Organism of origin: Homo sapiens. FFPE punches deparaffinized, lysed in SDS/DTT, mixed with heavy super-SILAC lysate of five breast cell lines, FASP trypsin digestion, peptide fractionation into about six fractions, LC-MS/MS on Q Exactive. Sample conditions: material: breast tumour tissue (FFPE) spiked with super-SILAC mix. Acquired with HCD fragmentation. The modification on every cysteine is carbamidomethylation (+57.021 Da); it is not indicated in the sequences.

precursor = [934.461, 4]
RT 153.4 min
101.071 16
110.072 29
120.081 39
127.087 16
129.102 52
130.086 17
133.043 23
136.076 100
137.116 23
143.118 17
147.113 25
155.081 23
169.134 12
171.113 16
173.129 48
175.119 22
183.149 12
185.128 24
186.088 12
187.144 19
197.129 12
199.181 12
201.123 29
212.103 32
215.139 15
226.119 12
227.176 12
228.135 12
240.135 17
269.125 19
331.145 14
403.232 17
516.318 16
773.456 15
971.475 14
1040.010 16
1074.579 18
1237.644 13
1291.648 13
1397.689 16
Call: [Acetyl]-LGPNSCSANGPGLYLIHGPNLYCYSDVEKLNAAK (confidence 0.90)
Molecular formula: C164H252N44O52S2
Calculated monoisotopic mass: 3733.7869 Da
Bonds covered: 9 of 33
Residues whose order the peaks leave open: L1-I16, G18-Y22, S25-V27, E28-K29, N31-A33
Peaks accounted for:
101.071 16 = ?
110.072 29 = immonium H
120.081 39 = ?
127.087 16 = int(GP-CO)
129.102 52 = y1-H2O
130.086 17 = y1-NH3
133.043 23 = immonium C(cam)
136.076 100 = immonium Y
137.116 23 = ?
143.118 17 = int(GL-CO)
147.113 25 = y1
155.081 23 = int(GP)
169.134 12 = ?
171.113 16 = int(GL)
173.129 48 = ?
175.119 22 = ?
183.149 12 = ?
185.128 24 = a2
186.088 12 = int(AN)
187.144 19 = ?
197.129 12 = ?
199.181 12 = int(LI-CO)
201.123 29 = y2-NH3
212.103 32 = int(PN)
215.139 15 = ?
226.119 12 = ?
227.176 12 = int(LI)
228.135 12 = int(NL)
240.135 17 = ?
269.125 19 = int(GPN)
331.145 14 = ?
403.232 17 = y4
516.318 16 = y5
773.456 15 = y7
971.475 14 = y17(2+)
1040.010 16 = y18(2+)
1074.579 18 = y10
1237.644 13 = y11
1291.648 13 = ?
1397.689 16 = y12